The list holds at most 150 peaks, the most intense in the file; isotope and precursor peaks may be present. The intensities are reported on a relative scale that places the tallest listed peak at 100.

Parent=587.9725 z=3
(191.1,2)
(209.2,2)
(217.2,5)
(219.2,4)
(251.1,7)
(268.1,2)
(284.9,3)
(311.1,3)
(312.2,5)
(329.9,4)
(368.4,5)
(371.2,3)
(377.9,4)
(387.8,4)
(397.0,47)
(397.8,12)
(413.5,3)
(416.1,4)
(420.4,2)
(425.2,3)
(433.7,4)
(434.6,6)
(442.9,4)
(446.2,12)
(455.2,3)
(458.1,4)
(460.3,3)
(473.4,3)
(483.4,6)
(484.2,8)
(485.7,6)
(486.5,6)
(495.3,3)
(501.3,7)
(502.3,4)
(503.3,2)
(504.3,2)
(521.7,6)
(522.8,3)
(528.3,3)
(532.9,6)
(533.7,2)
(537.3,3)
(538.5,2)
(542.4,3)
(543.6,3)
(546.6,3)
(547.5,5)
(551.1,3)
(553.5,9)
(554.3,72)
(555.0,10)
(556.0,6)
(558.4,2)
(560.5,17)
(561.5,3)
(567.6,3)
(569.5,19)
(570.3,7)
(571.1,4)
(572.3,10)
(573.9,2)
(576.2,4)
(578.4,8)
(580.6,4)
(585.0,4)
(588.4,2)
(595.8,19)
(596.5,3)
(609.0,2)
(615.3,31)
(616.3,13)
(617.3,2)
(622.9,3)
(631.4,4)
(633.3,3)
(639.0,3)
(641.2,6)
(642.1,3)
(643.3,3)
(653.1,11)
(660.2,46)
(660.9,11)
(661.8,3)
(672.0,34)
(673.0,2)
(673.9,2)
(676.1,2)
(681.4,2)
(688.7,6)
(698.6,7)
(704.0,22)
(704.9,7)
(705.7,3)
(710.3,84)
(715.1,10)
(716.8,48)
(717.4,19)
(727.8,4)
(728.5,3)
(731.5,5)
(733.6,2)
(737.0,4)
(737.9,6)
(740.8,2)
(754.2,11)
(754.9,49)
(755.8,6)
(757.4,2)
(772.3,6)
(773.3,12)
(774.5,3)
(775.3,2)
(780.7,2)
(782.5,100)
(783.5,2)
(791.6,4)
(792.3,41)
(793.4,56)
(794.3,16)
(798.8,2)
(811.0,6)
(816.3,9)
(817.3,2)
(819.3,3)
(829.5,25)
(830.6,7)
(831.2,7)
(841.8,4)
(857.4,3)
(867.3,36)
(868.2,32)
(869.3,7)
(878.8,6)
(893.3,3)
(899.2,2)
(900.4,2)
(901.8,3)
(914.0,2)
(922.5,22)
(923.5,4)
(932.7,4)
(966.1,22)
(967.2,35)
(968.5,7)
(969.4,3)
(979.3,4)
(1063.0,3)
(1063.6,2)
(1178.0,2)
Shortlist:
1. TPMLEAFREADNVLR: very high
Molecular formula: C76H124N22O24S; Share of listed intensity explained: 23%; Backbone bonds with an ion: 7 of 14; From protein: Cell division protein FtsZ (ftsZ, A0A2T5IR51); Location: 178-192; Measured neutral mass: 1760.896 Da
Peak assignments: y4 (501.3), y14(3+) or b5-18 (554.3), y9(2+) (560.5), b5 (572.3), y10(2+) (595.8), y11(2+) (660.2), y12(2+) (716.8), y13(2+) (782.5), y7 (816.3), y7 13C (817.3)

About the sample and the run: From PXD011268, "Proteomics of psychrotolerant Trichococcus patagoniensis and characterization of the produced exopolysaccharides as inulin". The origin of the sample is Trichococcus patagoniensis. Conditions of this sample: strain: DSM 18806T; material: cells; treatment: growth at 30 °C; extract: French press lysate, in-gel tryptic digest; fraction: gel slice b. Enzyme: trypsin. Spectra from LTQ Orbitrap, fragmentation method CID. Fragments were measured at unit resolution, so match them within 0.5 m/z.